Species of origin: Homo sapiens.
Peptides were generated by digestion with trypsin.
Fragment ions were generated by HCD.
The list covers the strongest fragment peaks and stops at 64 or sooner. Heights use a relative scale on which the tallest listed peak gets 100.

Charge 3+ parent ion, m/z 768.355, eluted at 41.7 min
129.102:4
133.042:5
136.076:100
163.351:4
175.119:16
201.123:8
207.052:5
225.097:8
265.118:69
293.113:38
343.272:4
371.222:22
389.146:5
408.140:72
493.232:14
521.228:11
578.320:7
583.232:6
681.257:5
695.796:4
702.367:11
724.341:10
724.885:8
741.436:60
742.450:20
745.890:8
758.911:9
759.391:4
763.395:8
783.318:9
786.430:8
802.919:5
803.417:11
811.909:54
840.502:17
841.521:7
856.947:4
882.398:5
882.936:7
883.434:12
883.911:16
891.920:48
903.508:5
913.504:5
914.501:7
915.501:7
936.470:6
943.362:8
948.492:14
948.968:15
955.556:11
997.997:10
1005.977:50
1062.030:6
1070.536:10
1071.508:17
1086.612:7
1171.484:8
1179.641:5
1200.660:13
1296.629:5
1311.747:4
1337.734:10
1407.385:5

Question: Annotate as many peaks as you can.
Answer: 175.119: y1 +R; 741.436: y5; 371.222: y5 2+; 840.502: y6 +V; 955.556: y7 +D; 763.395: y12 2+; 811.909: y13 2+ +P; 891.920: y14 2+ +C(cam); 948.492: y15 2+ +I; 1005.977: y16 2+ +D; 293.113: b2 +YE; 408.140: b3 +D; 521.228: b4 +I; 681.257: b5 +C(cam); 802.919: y13-H2O 2+; 803.417: y13-NH3 2+; 882.936: y14-H2O 2+; 883.434: y14-NH3 2+; 265.118: a2; 493.232: a4; 389.146: DIC(cam) internal; 133.042: Imm-C(cam); 136.076: Imm-Y; 742.450: y5 isotope

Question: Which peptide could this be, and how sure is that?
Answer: YEDIC(cam)PSTHNMDVPNIK(gg)R, 99%